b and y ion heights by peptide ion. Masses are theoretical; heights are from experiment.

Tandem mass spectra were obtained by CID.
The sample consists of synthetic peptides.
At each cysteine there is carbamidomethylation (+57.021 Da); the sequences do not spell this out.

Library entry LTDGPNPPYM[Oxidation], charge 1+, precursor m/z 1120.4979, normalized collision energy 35
329.117	1	y2
330.166	1	b3
426.169	3	y3
484.240	1	b5
523.222	100	y4
598.283	2	b6
637.265	1	y5
695.336	3	b7
734.318	6	y6
791.339	10	y7
792.389	1	b8
906.366	5	y8
955.452	18	b9
1007.414	1	y9

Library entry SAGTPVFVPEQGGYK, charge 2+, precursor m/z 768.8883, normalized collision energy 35
216.098	1	b3
310.176	1	y2
317.146	13	b4
367.198	1	y3
389.690	1	y7++
414.198	1	b5
424.219	3	y4
439.224	1	y8++
512.759	1	y9++
513.267	5	b6
552.278	4	y5
562.293	1	y10++
610.819	100	y11++
660.335	7	b7
661.343	7	y12++
681.320	8	y6
689.854	6	y13++
725.372	1	y14++
778.373	93	y7
856.456	1	b9
877.441	32	y8
985.499	1	b10
1024.510	37	y9
1113.557	1	b11
1123.578	4	y10
1170.579	1	b12
1220.631	84	y11
1227.600	1	b13
1321.679	1	y12
1378.700	1	y13
1390.664	1	b14

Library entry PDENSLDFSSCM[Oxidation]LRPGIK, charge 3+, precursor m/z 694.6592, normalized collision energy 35
213.087	9	b2
260.197	1	y2
317.218	1	y3
342.130	13	b3
342.232	13	y6++
414.271	20	y4
415.749	1	y7++
456.173	9	b4
495.765	3	y8++
539.281	9	y9++
543.205	6	b5
570.372	6	y5
582.797	8	y10++
656.289	63	b6
656.331	63	y11++
683.456	24	y6
713.844	29	y12++
770.387	31	y13++
771.316	24	b7
813.903	49	y14++
830.492	10	y7
834.853	20	b14++
870.924	51	y15++
883.380	1	b15++
911.890	2	b16++
918.384	4	b8
935.445	100	y16++
968.432	5	b17++
990.522	4	y8
992.959	90	y17++
1005.416	1	b9
1077.554	3	y9
1092.448	1	b10
1164.586	3	y10
1252.479	1	b11
1311.655	2	y11
1399.514	1	b12
1426.682	1	y12
1512.598	1	b13
1539.766	1	y13
1626.798	1	y14
1668.699	1	b14

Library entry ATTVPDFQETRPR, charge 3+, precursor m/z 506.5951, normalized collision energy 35
173.092	7	b2
175.119	1	y1
265.164	1	y4++
272.172	1	y2
274.140	2	b3
373.208	13	b4
393.714	1	y6++
467.249	3	y7++
470.261	1	b5
529.320	1	y4
573.289	75	y9++
585.288	1	b6
622.823	16	y10++
623.807	2	b11++
658.363	1	y5
672.333	2	b12++
673.347	100	y11++
732.356	1	b7
786.422	1	y6
1090.505	1	b10

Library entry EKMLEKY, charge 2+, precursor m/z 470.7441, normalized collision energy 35
182.081	37	y1
258.145	10	b2
310.176	37	y2
316.160	1	b5++
342.175	4	y5++
380.207	17	b6++
389.185	21	b3
406.223	40	y6++
439.219	51	y3
502.269	12	b4
552.303	48	y4
631.312	13	b5
683.343	100	y5
759.407	45	b6
811.438	1	y6

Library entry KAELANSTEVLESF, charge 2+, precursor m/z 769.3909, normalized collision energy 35
253.118	24	y2
329.182	3	b3
382.161	12	y3
442.266	8	b4
472.738	1	b9++
495.245	18	y4
513.303	14	b5
522.272	8	b10++
578.814	19	b11++
594.313	11	y5
627.346	9	b6
643.335	63	b12++
686.851	100	b13++
714.378	7	b7
723.356	5	y6
815.426	7	b8
824.404	4	y7
911.436	7	y8
944.468	26	b9
1025.479	11	y9
1043.537	71	b10
1096.516	5	y10
1156.621	68	b11
1209.600	4	y11
1285.663	64	b12
1338.642	1	y12
1372.695	1	b13
1409.679	1	y13

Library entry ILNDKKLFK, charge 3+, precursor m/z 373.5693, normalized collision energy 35
147.113	1	y1
204.136	1	y3++
227.175	10	b2
268.184	1	y4++
292.674	1	b5++
294.181	1	y2
332.231	55	y5++
341.218	1	b3
356.721	1	b6++
389.745	2	y6++
407.265	3	y3
413.263	1	b7++
446.766	71	y7++
456.245	18	b4
486.797	2	b8++
503.308	100	y8++
535.360	3	y4
584.340	1	b5
663.455	1	y5
712.435	1	b6
778.482	1	y6
825.519	1	b7
892.525	1	y7

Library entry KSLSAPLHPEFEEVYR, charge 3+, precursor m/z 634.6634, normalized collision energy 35
216.134	1	b2
219.129	1	y3++
244.147	1	b5++
329.218	1	b3
338.182	2	y2
348.172	1	y5++
349.216	1	b7++
416.250	1	b4
417.745	7	b8++
421.706	1	y6++
437.251	3	y3
466.272	1	b9++
486.227	1	y7++
487.287	1	b5
530.793	4	b10++
534.753	30	y8++
566.293	3	y4
584.340	1	b6
603.283	5	y9++
604.327	2	b11++
659.825	1	y10++
668.848	2	b12++
695.336	2	y5
697.424	9	b7
708.351	12	y11++
733.370	3	b13++
743.870	7	y12++
782.904	1	b14++
787.386	19	y13++
834.483	21	b8
842.404	11	y6
843.928	21	y14++
864.436	1	b15++
887.444	100	y15++
931.536	1	b9
971.447	3	y7
1060.579	1	b10
1068.500	24	y8
1205.559	2	y9
1207.647	1	b11
1318.643	1	y10
1336.690	1	b12
1415.695	1	y11
1486.733	1	y12

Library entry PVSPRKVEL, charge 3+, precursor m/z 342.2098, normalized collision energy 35
197.128	16	b2
244.658	2	y4++
322.708	2	y5++
333.208	2	b6++
360.213	1	y3
382.742	4	b7++
464.285	100	y8++
488.308	1	y4
537.314	1	b5
644.409	1	y5
665.409	1	b6
741.462	1	y6
764.478	1	b7
828.494	1	y7

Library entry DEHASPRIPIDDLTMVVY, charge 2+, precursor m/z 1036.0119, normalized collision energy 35
380.218	1	y3
382.136	1	b3
453.173	1	b4
502.251	1	b9++
511.258	1	y4
540.205	3	b5
558.793	1	b10++
612.306	1	y5
616.307	1	b11++
637.258	1	b6
673.820	2	b12++
725.390	1	y6
730.362	5	b13++
766.413	1	y13++
780.886	10	b14++
793.359	2	b7
809.929	1	y14++
840.417	1	y7
845.448	1	y15++
846.406	33	b15++
895.941	100	b16++
906.443	6	b8
913.977	2	y16++
945.475	94	b17++
978.498	4	y17++
1003.496	3	b9
1068.528	1	y9
1116.580	2	b10
1165.581	2	y10
1231.607	5	b11
1278.665	1	y11
1346.634	3	b12
1434.766	1	y12
1459.718	3	b13
1531.819	3	y13
1560.765	1	b14
1618.851	2	y14
1689.888	1	y15
1691.806	1	b15
1790.874	1	b16
1889.943	1	b17

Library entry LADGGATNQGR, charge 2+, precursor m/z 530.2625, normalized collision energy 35
175.119	12	y1
185.128	25	b2
232.140	20	y2
288.148	1	y5++
300.155	29	b3
352.178	3	y7++
357.177	11	b4
360.199	21	y3
414.198	11	b5
438.202	73	y9++
474.242	75	y4
485.235	42	b6
575.290	98	y5
586.283	15	b7
646.327	30	y6
700.326	12	b8
703.348	35	y7
760.370	53	y8
828.385	13	b9
875.397	100	y9
885.406	9	b10
946.434	10	y10

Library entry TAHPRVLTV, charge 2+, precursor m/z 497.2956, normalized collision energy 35
173.092	1	b2
204.106	1	b4++
219.134	4	y2
282.156	1	b5++
294.197	1	y5++
310.151	25	b3
331.690	1	b6++
332.218	1	y3
342.724	1	y6++
407.204	1	b4
411.253	100	y7++
431.286	1	y4
438.756	20	b8++
446.772	3	y8++
563.305	1	b5
587.388	1	y5
662.373	2	b6
684.440	75	y6
775.457	7	b7
821.499	5	y7
876.505	2	b8
892.536	1	y8

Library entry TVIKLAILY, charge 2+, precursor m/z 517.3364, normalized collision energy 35
182.081	39	y1
201.123	28	b2
221.655	1	b4++
295.165	35	y2
314.207	5	b3
370.257	1	b7++
408.249	14	y3
417.278	3	y7++
426.799	30	b8++
442.302	2	b4
479.286	3	y4
555.386	3	b5
592.370	3	y5
626.424	19	b6
720.465	10	y6
739.508	52	b7
833.549	100	y7
852.592	92	b8
932.618	1	y8